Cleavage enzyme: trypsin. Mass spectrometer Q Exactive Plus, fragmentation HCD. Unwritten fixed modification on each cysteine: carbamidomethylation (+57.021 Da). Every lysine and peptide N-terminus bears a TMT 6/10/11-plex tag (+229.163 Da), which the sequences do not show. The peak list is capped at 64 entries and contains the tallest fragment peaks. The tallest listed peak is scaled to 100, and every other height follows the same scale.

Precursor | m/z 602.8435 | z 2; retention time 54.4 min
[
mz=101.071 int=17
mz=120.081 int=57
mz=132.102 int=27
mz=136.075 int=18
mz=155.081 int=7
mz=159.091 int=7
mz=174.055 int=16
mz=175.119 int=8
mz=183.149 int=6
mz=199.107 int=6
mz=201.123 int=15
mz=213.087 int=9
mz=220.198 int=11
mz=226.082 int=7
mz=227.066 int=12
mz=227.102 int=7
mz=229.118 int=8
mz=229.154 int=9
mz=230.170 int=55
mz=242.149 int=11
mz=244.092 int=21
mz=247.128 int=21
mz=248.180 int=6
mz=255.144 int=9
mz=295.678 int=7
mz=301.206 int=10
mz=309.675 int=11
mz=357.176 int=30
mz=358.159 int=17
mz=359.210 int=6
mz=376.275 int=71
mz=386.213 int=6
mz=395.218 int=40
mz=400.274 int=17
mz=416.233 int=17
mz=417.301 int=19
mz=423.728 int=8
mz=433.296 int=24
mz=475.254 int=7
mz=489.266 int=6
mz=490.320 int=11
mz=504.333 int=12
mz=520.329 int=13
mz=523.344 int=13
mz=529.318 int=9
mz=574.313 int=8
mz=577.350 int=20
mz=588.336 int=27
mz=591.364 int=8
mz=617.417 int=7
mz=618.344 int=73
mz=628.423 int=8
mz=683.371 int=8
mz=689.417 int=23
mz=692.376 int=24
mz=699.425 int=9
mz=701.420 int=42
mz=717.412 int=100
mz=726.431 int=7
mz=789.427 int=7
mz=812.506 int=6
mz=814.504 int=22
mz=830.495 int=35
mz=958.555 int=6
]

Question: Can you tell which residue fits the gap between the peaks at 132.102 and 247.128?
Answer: Observed 115.026, residue mass 115.027, matched to aspartate (D).

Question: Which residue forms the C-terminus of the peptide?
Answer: L/I = leucine or isoleucine.

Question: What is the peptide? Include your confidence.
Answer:
1. AVW(+31.99)VIQDL	90%

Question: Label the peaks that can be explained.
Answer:
- y1, 132.102
- y2, 247.128
- b1, 301.206
- b2, 400.274
- b3, 618.344
- b4, 717.412
- b5, 830.495
- b6, 958.555
- y2-H2O, 229.118
- y3-H2O, 357.176
- y3-NH3, 358.159
- a4, 689.417
- Q immonium, 101.071
- W immonium, 159.091
- cleaved tag, 230.170

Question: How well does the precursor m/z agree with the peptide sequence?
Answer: m/z calculated: 602.8424. Resulting error: +1.8 ppm.

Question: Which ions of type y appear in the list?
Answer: y1 and y2.

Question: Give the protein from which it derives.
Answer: Helix-turn-helix transcriptional regulator (DQK91_01655, A0A6P1ZLK0), residues 224 to 231.